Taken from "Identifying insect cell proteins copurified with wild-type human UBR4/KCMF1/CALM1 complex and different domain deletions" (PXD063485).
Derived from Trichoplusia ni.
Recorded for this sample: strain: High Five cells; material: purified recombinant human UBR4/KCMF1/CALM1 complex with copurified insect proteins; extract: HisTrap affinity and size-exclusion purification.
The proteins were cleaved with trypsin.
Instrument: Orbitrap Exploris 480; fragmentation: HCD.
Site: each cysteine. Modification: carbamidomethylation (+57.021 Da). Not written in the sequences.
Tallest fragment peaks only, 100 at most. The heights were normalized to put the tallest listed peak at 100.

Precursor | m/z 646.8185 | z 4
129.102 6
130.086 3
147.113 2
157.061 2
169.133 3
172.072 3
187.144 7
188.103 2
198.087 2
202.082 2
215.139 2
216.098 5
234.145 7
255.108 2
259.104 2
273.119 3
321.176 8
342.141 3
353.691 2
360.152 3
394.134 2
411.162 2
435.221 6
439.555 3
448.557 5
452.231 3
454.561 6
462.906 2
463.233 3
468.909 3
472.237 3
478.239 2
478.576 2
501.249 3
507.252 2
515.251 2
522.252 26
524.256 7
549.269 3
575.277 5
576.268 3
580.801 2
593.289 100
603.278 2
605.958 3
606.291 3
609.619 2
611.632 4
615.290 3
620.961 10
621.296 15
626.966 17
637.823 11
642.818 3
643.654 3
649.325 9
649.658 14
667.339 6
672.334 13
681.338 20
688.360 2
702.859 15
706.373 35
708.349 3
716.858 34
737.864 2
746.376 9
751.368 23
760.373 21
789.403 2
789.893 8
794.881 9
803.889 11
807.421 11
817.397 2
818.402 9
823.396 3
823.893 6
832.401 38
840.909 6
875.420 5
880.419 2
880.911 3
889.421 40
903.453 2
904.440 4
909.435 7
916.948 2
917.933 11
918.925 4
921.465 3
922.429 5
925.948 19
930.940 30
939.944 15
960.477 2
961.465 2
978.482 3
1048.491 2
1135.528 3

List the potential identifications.
KMQSRRSQSANSASSGNTIASNSSK
Estimated confidence: 0.99

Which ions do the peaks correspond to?
- 129.10: y1-H2O
- 130.09: y1-NH3
- 147.11: y1
- 172.07: int(GN)
- 187.14: int(TI-CO)
- 188.10: int(QS-CO)
- 198.09: int(QS-H2O)
- 202.08: int(NS)
- 215.14: int(TI)
- 216.10: int(QS)
- 234.15: y2
- 255.11: int(SAN-H2O)
- 259.10: int(SGN)
- 273.12: int(SAN)
- 321.18: y3
- 353.69: y7++
- 360.15: int(SANS)
- 435.22: y4
- 452.23: y9-H2O++
- 454.56: b12+++
- 478.24: b13+++
- 478.58: b13+++ iso1
- 507.25: b14+++
- 522.25: y5
- 524.26: y11-H2O++
- 575.28: y6-H2O
- 580.80: b10++
- 593.29: y6
- 626.97: b18+++
- 637.82: b11++
- 672.33: b12-H2O++
- 681.34: b12++
- 688.36: y7-H2O
- 706.37: y7
- 708.35: b13-NH3++
- 716.86: b13++
- 751.37: b14-H2O++
- 760.37: b14++
- 789.40: y8-H2O
- 794.88: b15-H2O++
- 803.89: b15++
- 807.42: y8
- 823.40: b16-H2O++
- 823.89: b16-NH3++
- 832.40: b16++
- 880.42: b17-H2O++
- 880.91: b17-NH3++
- 889.42: b17++
- 903.45: y9-H2O
- 904.44: y9-NH3
- 921.47: y9
- 930.94: b18-H2O++
- 939.94: b18++
- 960.48: y10-H2O
- 961.47: y10-NH3
- 978.48: y10
- 1048.49: y11-NH3
- 1135.53: y12-NH3

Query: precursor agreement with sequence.
The calculated m/z comes out at 646.8178, for an error of +1.1 ppm.

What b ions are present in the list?
b10, b11, b12, b13, b14, b15, b16, b17 and b18.

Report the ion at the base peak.
The peak at m/z 593.289 is assigned to y6, which represents the last 6 residues (ASNSSK), charge 1+.

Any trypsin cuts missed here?
It contains 3, located after K1, R5 and R6.